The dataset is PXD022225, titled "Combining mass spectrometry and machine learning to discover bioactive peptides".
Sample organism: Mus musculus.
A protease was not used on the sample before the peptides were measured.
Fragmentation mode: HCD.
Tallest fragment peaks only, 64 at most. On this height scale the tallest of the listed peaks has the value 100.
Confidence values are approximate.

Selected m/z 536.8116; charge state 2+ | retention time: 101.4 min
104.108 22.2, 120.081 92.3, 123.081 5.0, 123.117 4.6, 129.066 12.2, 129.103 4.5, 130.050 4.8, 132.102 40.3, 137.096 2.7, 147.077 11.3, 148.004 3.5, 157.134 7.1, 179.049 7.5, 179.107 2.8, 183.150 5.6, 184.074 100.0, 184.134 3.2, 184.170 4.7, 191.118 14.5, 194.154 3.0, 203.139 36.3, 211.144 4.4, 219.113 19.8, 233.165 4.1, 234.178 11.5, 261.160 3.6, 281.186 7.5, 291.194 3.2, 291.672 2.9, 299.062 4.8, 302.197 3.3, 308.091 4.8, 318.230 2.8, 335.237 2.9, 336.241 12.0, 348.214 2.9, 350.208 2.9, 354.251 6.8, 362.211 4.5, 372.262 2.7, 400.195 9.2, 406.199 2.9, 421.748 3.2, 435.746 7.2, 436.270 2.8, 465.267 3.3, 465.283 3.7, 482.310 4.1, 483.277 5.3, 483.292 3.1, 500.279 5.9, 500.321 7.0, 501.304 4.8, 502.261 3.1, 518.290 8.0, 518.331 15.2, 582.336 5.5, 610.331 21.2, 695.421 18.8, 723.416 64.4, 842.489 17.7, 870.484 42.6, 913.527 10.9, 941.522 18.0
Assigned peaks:
132.102 → y1
203.139 → y2
350.208 → y3
400.195 → b3
610.331 → b5
723.416 → b6
362.211 → b6 2+
870.484 → b7
435.746 → b7 2+
941.522 → b8
582.336 → a5
695.421 → a6
842.489 → a7
913.527 → a8
183.150 → internal-PI-CO
191.118 → internal-FA-CO
211.144 → internal-PI
219.113 → internal-FA
233.165 → internal-IF-CO
261.160 → internal-IF
120.081 → imm(F)
Putative peptide: NERPIIFAL, probability 99%
Modifications: none
Theoretical neutral mass: 1071.6077 Da
Mass error: +0.9 ppm
Matched intensity: 57%
Cleavages seen: 5 of 8
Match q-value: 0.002
Order taken from the database: N1-R3, P4-I5